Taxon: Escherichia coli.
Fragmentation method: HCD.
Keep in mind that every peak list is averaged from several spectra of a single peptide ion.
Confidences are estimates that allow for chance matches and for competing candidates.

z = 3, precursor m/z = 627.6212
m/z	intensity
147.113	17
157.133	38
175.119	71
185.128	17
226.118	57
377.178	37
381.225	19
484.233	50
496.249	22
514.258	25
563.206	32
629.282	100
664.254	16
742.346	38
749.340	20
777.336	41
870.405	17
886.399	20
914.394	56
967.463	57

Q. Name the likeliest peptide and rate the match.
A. {"RMC[+57.0215]DTIHPQIHDSDR": "99%"}

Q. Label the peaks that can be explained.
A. y1 = 175.119 | y3 = 377.178 | y6 = 742.346 | y7 = 870.405 | y8 = 967.463 | y8^2 = 484.233 | b4 = 563.206 | b5 = 664.254 | b6 = 777.336 | b7 = 914.394 | a6 = 749.340 | a7 = 886.399 | PQ internal = 226.118